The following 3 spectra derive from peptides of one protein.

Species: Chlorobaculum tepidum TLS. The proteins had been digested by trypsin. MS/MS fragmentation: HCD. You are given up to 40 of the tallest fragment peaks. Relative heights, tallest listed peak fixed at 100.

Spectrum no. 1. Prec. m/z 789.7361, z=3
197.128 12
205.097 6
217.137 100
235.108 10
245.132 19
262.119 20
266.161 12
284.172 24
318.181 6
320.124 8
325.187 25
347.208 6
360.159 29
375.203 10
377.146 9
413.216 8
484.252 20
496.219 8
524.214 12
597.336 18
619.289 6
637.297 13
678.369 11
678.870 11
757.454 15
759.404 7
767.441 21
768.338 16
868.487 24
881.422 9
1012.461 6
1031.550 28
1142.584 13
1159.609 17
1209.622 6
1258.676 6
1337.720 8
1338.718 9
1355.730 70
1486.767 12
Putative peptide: MIDFGGFLMPVQYTGIIAEHK
Chance of being right: 99%
Runners-up: none in contention
Peak annotations: 197.128 internal PV | 205.097 internal FG | 217.137 a2 | 245.132 b2 | 262.119 internal FGG | 266.161 y2-H2O | 284.172 y2 | 318.181 internal GFL | 320.124 internal DFG | 325.187 internal PVQ | 360.159 b3 | 375.203 internal GGFL | 377.146 internal DFGG | 413.216 y3 | 484.252 y4 | 597.336 y5 | 678.369 y12++ | 678.870 y12++ M+1 | 767.441 y7 | 768.338 b7 | 868.487 y8 | 881.422 b8 | 1012.461 b9 | 1031.550 y9 | 1142.584 y10-NH3 | 1159.609 y10 | 1258.676 y11 | 1337.720 y12-H2O | 1338.718 y12-H2O M+1 | 1355.730 y12 | 1486.767 y13

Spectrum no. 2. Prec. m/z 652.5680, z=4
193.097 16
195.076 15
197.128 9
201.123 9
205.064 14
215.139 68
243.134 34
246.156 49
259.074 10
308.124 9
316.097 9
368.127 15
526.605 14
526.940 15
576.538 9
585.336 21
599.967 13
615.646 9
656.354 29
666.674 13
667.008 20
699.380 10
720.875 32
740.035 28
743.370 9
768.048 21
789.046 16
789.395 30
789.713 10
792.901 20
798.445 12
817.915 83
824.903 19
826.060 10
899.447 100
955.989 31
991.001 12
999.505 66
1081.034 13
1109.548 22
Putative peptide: LEM[Oxidation]GYSLYGHEIERDVNPLEAR
Chance of being right: 99%
Runners-up: none in contention
Peak annotations: 201.123 internal SL | 205.064 internal M[Oxidation]G | 215.139 a2 | 243.134 b2 | 246.156 y2 | 308.124 internal GYS | 368.127 internal M[Oxidation]GY | 526.605 y13+++ | 526.940 y13+++ M+1 | 585.336 y5 | 599.967 y15+++ | 656.354 y11++ | 666.674 y17+++ | 667.008 y17+++ M+1 | 699.380 y6 | 720.875 y12++ | 740.035 y19+++ | 789.046 y20+++ | 798.445 y7 | 817.915 y14++ | 899.447 y15++ | 955.989 y16++ | 991.001 y17-NH3++ | 999.505 y17++ | 1081.034 y18++ | 1109.548 y19++

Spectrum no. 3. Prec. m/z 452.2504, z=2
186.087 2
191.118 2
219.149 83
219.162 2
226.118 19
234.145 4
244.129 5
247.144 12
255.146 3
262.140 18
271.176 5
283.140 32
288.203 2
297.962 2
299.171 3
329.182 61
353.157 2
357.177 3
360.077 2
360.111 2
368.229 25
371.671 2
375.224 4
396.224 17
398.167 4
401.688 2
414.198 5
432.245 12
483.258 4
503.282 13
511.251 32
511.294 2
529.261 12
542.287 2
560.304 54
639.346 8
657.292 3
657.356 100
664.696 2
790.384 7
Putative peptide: VFPGAGIDK
Chance of being right: 99%
Runners-up: none in contention
Peak annotations: 186.087 internal GAG | 219.149 a2 | 226.118 internal PGA | 244.129 y2-H2O | 247.144 b2 | 262.140 y2 | 283.140 internal PGAG | 299.171 internal GAGI | 329.182 y7++ | 357.177 internal AGID | 375.224 y3 | 396.224 internal PGAGI | 432.245 y4 | 503.282 y5 | 511.251 internal PGAGID | 560.304 y6 | 639.346 y7-H2O | 657.356 y7

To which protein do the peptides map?
Aminomethyltransferase (gcvT, Q8KBJ9).

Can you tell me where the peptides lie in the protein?
MIDFGGFLMPVQYTGIIAEHK (17-37), VFPGAGIDK (159-167), LEMGYSLYGHEIERDVNPLEAR (234-255).

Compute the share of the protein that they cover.
14%, that is 52 of 365 residues.